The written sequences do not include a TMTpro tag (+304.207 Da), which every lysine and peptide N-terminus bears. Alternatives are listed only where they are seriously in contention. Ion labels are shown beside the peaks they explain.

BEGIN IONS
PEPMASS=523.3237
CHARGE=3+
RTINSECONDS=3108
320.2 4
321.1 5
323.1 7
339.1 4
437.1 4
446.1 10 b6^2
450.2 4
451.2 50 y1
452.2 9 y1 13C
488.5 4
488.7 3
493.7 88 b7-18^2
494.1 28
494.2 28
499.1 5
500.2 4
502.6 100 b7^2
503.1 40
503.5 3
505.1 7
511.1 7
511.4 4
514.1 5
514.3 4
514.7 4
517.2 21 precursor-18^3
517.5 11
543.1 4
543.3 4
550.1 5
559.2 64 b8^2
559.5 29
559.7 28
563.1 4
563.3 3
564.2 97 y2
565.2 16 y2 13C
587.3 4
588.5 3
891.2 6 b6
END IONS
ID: TSSDPVLLK [0.80]; alternatively AELDGTILK [0.05]; alternatively something unlisted [0.15]
More than one sequence is compatible with the scan.
Measured neutral mass: 1566.949 Da

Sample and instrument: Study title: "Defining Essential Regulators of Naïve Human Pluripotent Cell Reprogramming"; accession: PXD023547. Species of origin: Homo sapiens. Dual cross-linking (DSG, formaldehyde), feeder depletion, nuclear chromatin sonication, anti-PCGF3+5 immunoprecipitation, on-bead trypsin digestion, TMT 16-plex labelling (qPLEX-RIME), Orbitrap Fusion Lumos LC-MS/MS; processed in Proteome Discoverer. Recorded for this sample: material: pluripotent stem cell chromatin; extract: anti-PCGF3+5 chromatin immunoprecipitation (RIME). The protease here was trypsin. Instrument = Orbitrap Fusion Lumos; fragmentation = CID. The fragment scans are low resolution (about ±0.5 m/z).